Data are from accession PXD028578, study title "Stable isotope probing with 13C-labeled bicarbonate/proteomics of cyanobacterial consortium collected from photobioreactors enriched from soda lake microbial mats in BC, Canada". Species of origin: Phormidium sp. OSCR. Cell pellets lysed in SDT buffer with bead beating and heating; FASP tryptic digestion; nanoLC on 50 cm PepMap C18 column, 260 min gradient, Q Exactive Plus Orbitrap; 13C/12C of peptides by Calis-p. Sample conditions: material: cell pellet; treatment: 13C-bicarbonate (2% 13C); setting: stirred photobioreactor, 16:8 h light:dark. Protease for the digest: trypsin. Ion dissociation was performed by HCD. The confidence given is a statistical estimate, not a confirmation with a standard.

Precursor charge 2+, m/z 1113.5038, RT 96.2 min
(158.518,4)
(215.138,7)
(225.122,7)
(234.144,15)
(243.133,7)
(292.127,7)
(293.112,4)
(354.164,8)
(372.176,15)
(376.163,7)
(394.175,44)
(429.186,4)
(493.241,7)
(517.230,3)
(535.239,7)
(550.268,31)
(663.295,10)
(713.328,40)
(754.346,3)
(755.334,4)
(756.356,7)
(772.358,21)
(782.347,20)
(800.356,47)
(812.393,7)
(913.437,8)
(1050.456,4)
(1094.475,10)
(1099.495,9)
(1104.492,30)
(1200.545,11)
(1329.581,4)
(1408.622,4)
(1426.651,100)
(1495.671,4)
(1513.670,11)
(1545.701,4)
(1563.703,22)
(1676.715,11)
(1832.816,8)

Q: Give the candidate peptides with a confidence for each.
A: ELEYQHPETGETVYGVC[Carbamidomethyl]SK (high)

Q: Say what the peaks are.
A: y2 at 234.144 | y3 at 394.175 | y4 at 493.241 | y5 at 550.268 | y6 at 713.328 | y7 at 812.393 | y8 at 913.437 | y10 at 1099.495 | y11 at 1200.545 | y12 at 1329.581 | y13 at 1426.651 | y14 at 1563.703 | y14++ at 782.347 | b2 at 243.133 | b3 at 372.176 | b4 at 535.239 | b5 at 663.295 | b6 at 800.356 | b13 at 1513.670 | b14 at 1676.715 | b16 at 1832.816 | y3-H2O at 376.163 | y13-H2O at 1408.622 | y14-H2O at 1545.701 | b2-H2O at 225.122 | b3-H2O at 354.164 | b4-H2O at 517.230 | b13-H2O at 1495.671 | a2 at 215.138 | a6 at 772.358 | p-H2O++ at 1104.492 | internal-YQ at 292.127 | internal-EY at 293.112 | internal-YQH at 429.186

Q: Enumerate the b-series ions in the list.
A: b2, b3, b4, b5, b6, b13, b14 and b16.